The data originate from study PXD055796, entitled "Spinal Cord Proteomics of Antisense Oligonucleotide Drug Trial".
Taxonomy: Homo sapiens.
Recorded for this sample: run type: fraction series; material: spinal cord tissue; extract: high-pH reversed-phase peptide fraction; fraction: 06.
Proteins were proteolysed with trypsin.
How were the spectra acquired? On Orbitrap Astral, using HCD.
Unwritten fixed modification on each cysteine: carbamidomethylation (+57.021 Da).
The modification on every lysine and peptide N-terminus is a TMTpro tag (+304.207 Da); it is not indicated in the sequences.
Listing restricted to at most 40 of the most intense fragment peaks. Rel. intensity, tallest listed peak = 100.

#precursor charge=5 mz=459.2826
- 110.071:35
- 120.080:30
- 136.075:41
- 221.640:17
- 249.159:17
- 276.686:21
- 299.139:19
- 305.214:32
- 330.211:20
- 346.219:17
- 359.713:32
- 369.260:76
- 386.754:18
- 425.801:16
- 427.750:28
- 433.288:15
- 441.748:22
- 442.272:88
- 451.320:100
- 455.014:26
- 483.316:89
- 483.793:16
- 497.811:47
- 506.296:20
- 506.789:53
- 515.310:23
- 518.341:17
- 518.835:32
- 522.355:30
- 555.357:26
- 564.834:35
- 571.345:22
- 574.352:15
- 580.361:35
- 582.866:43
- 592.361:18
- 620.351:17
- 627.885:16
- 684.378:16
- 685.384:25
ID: KLDAQVQELHAK (prob. 99%)
Explained intensity: 59% | Backbone bonds with an ion: 10 of 11 | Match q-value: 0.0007 | Observed mass: 2291.377 Da
Fragment annotation:
- 110.071:35 immonium H
- 120.080:30 ?
- 136.075:41 ?
- 221.640:17 ?
- 249.159:17 ?
- 276.686:21 ?
- 299.139:19 ?
- 305.214:32 tag ion
- 330.211:20 y3++
- 346.219:17 ?
- 359.713:32 ?
- 369.260:76 b1++
- 386.754:18 y4++
- 425.801:16 b2++
- 427.750:28 ?
- 433.288:15 ?
- 441.748:22 ?
- 442.272:88 y5-H2O++
- 451.320:100 y1
- 455.014:26 ?
- 483.316:89 b3++
- 483.793:16 ?
- 497.811:47 ?
- 506.296:20 y6-H2O++
- 506.789:53 y6-NH3++
- 515.310:23 y6++
- 518.341:17 ?
- 518.835:32 b4++
- 522.355:30 y2
- 555.357:26 ?
- 564.834:35 y7++
- 571.345:22 ?
- 574.352:15 b5-NH3++
- 580.361:35 ?
- 582.866:43 b5++
- 592.361:18 ?
- 620.351:17 y8-NH3++
- 627.885:16 ?
- 684.378:16 ?
- 685.384:25 ?